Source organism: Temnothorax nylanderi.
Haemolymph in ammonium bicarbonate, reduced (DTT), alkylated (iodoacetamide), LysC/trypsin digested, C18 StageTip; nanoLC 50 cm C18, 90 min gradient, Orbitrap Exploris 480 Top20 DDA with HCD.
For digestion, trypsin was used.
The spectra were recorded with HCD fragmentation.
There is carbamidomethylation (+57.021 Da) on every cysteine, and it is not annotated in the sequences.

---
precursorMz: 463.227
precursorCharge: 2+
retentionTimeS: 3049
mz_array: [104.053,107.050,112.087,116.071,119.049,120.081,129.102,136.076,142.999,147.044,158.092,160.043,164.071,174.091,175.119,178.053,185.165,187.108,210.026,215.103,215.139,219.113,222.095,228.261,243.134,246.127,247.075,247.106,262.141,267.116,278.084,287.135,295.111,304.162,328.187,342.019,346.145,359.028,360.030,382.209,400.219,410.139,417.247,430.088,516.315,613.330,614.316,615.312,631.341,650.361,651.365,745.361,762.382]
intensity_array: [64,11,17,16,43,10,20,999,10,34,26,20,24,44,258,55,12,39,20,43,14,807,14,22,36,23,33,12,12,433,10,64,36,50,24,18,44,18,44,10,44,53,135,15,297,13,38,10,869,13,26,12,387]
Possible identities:
1. YMDVIER, probability 0.99
Mods: none | Formula: C40H64N10O13S | Calculated mass: 924.4375 Da | Explained intensity: 75% | Backbone bonds with an ion: 6 of 6 | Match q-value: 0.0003
Peak identities: 136.076: imm(Y); 631.341: y5; 267.116: a2; 762.382: y6; 516.315: y4; 175.119: y1; 417.247: y3; 104.053: imm(M); 287.135: y2-NH3; 410.139: b3; 304.162: y2; 400.219: y3-NH3; 346.145: int MDV; 215.103: int DV; 187.108: int DV-CO; 614.316: y5-NH3; 295.111: b2; 243.134: int IE; 247.075: int MD; 158.092: y1-NH3; 328.187: int DVI; 112.087: imm(R-NH3); 215.139: int IE-CO; 613.330: y5-H2O; 745.361: y6-NH3